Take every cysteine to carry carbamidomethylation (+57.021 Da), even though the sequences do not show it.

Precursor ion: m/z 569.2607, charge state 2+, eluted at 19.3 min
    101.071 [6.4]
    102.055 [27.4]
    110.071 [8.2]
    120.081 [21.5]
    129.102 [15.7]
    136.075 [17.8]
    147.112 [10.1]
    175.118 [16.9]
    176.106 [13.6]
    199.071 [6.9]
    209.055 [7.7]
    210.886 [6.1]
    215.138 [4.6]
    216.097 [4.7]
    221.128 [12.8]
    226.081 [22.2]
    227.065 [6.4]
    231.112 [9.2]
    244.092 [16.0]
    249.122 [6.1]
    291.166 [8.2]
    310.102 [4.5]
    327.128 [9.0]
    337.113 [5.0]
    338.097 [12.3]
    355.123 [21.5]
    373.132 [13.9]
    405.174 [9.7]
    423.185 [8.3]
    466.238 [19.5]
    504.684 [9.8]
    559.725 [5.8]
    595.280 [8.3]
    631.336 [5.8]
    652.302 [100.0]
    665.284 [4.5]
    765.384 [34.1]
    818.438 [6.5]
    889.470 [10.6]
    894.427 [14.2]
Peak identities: y5 at 652.302, y6 at 765.384, a1 at 102.055, b2-18 at 226.081, b3-18 at 355.123, y3 at 466.238, imm Y at 136.075, y1 at 175.118, b2 at 244.092, y7 at 894.427, b3 at 373.132, y4 at 595.280, imm Q at 101.071, b2-17 at 227.065, a2 at 216.097
Rank 1: ENEIGEYQR (confident)
Formula: C47H72N14O19; Error: -2.6 ppm; Explained intensity: 60%; Cleavages seen: 6 of 8; Protein match: Major antigen-like (LOC116302483, A0A6P8IMP2); Position in protein: 2096-2104; Specificity: one end was not made by the enzyme; Residues the ladder does not order: E1-N2, Y7-Q8

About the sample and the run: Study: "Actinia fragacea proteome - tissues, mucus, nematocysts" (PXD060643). Sampled organism(s): Actinia fragacea. The protein sample was treated with trypsin for digestion. These are HCD spectra acquired on Q Exactive HF.